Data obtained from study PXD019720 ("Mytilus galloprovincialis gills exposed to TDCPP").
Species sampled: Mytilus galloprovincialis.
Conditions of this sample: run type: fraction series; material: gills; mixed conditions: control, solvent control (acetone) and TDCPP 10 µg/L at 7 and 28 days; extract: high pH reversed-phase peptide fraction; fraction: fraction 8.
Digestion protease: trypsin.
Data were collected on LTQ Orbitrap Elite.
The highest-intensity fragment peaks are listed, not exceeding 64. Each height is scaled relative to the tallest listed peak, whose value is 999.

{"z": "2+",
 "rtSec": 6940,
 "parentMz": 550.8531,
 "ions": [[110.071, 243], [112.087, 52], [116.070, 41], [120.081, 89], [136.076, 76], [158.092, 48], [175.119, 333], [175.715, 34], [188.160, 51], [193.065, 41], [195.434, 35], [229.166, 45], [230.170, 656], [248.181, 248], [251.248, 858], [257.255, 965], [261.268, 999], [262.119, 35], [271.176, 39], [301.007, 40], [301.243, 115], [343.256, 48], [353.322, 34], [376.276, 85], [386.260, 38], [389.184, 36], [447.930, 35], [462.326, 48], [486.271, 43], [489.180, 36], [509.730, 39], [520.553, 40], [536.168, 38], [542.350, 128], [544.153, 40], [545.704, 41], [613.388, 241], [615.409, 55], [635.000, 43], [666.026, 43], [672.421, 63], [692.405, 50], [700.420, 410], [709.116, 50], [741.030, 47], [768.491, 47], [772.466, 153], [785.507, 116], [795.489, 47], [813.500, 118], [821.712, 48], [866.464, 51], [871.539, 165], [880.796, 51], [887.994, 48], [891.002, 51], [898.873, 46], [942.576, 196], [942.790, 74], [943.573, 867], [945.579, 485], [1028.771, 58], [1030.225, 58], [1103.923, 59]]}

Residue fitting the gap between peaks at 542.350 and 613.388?
Delta = 71.038; match: alanine (A) (residue mass 71.037).

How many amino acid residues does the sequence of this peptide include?
A total of 9 residues.

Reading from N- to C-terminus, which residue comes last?
It is arginine (R).

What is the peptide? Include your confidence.
- (tmt)-VGGVASLIR: almost certain

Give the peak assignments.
{"y1": 175.119, "y8": 772.466, "b2": 386.260, "b4": 542.350, "b5": 613.388, "b6": 700.420, "b7": 813.500, "y1-NH3": 158.092, "y2-NH3": 271.176, "b7-H2O": 795.489, "a1": 301.243, "a6": 672.421, "a7": 785.507, "R-NH3 immonium": 112.087, "tag ion": 230.170}

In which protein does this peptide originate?
Carboxypeptidase Q (MGAL_10B078938, A0A8B6G952), residues 195 to 203.

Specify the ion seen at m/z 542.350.
Ion: b4. m/z: 542.350. Corresponds to the first 4 residues (VGGV), charge 1+.